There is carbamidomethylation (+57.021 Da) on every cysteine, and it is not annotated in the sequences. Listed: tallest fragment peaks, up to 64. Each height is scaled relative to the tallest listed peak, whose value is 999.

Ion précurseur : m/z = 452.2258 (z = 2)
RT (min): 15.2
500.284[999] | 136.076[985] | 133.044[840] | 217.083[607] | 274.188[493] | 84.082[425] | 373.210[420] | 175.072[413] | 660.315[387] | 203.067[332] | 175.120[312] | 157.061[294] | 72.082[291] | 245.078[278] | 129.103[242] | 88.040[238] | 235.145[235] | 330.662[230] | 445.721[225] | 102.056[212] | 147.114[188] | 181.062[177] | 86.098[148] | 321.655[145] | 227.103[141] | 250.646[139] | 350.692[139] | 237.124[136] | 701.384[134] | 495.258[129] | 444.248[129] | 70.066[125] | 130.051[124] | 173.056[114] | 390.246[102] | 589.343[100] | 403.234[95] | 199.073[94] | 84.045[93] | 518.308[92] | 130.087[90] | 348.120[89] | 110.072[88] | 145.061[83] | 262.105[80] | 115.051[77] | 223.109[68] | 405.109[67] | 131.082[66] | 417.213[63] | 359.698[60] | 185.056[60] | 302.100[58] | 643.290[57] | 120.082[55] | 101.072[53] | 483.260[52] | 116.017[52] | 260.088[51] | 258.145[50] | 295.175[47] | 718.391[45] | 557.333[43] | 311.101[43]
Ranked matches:
  SDGSLAPEK	0.99
Mods: none | Molecular formula: C37H62N10O16 | Error: +2.8 ppm | Share of listed intensity explained: 27% | Bond coverage: 6 of 8 | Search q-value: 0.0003 | Protein's organism: Homo sapiens | Observed mass: 902.437 Da
Peak assignments:
500.284[999] <unassigned> | 136.076[985] <unassigned> | 133.044[840] <unassigned> | 217.083[607] <unassigned> | 274.188[493] <unassigned> | 84.082[425] <immonium K-NH3> | 373.210[420] <y3> | 175.072[413] <a2> | 660.315[387] <unassigned> | 203.067[332] <b2> | 175.120[312] <unassigned> | 157.061[294] <unassigned> | 72.082[291] <unassigned> | 245.078[278] <unassigned> | 129.103[242] <y1-H2O> | 88.040[238] <immonium D> | 235.145[235] <unassigned> | 330.662[230] <unassigned> | 445.721[225] <unassigned> | 102.056[212] <immonium E> | 147.114[188] <y1> | 181.062[177] <unassigned> | 86.098[148] <immonium L/I> | 321.655[145] <unassigned> | 227.103[141] <unassigned> | 250.646[139] <unassigned> | 350.692[139] <unassigned> | 237.124[136] <unassigned> | 701.384[134] <y7> | 495.258[129] <unassigned> | 444.248[129] <y4> | 70.066[125] <immonium P> | 130.051[124] <unassigned> | 173.056[114] <unassigned> | 390.246[102] <unassigned> | 589.343[100] <unassigned> | 403.234[95] <unassigned> | 199.073[94] <unassigned> | 84.045[93] <immonium E-H2O> | 518.308[92] <unassigned> | 130.087[90] <y1-NH3> | 348.120[89] <unassigned> | 110.072[88] <unassigned> | 145.061[83] <unassigned> | 262.105[80] <unassigned> | 115.051[77] <unassigned> | 223.109[68] <unassigned> | 405.109[67] <unassigned> | 131.082[66] <unassigned> | 417.213[63] <unassigned> | 359.698[60] <unassigned> | 185.056[60] <b2-H2O> | 302.100[58] <unassigned> | 643.290[57] <unassigned> | 120.082[55] <unassigned> | 101.072[53] <unassigned> | 483.260[52] <unassigned> | 116.017[52] <unassigned> | 260.088[51] <b3> | 258.145[50] <y2-H2O> | 295.175[47] <unassigned> | 718.391[45] <unassigned> | 557.333[43] <y5> | 311.101[43] <unassigned>

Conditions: Organism of origin: Homo sapiens. The sample: time: 1 h; method: label-free. Peptides were generated by digestion with trypsin. MS2 fragmentation method: HCD.